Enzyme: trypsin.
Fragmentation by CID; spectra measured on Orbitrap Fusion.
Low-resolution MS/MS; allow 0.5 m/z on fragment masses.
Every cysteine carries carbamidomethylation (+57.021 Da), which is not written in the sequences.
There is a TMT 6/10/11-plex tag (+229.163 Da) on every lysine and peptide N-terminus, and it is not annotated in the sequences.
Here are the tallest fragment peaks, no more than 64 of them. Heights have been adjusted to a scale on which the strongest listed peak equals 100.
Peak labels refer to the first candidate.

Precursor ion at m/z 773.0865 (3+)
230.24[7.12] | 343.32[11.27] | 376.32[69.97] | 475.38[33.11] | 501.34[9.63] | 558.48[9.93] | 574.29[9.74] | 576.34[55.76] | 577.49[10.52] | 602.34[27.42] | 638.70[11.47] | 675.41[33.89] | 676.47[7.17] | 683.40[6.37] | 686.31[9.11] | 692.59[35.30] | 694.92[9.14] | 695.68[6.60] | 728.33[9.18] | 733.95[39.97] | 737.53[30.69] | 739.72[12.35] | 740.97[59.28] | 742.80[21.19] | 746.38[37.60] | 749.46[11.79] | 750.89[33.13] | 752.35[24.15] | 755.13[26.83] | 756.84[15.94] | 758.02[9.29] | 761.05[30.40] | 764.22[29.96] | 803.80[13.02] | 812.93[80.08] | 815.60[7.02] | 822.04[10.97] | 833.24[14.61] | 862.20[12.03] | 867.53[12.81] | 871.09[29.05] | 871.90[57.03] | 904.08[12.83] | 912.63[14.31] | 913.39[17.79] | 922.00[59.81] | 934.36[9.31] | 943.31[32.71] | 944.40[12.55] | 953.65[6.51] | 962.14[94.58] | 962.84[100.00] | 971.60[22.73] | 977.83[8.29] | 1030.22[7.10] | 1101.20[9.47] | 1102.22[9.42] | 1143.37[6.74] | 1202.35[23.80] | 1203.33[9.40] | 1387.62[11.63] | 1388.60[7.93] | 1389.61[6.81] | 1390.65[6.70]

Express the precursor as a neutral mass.
Neutral mass = 3 × (m/z − 1.00728) = 2316.238 Da.

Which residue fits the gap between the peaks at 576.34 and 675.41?
With a residue mass of 99.07, valine (V) matches the gap of 99.07.

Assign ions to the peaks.
- 376.32: y1
- 475.38: y2
- 576.34: y3
- 675.41: y4
- 746.38: y5
- 833.24: y6
- 934.36: y7
- 501.34: b3
- 686.31: b6
- 692.59: b11(2+)
- 742.80: b12(2+)
- 822.04: b14(2+)
- 871.90: b15(2+)
- 922.00: b16(2+)
- 971.60: b17(2+)
- 815.60: y6-H2O
- 683.40: b11-H2O(2+)
- 733.95: b12-H2O(2+)
- 812.93: b14-H2O(2+)
- 558.48: b4 or y3-H2O
- 577.49: y3 13C
- 676.47: y4 13C

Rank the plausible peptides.
TVAGGAW[+31.9898]TYNTTSAVTVK, high

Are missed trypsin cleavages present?
Zero.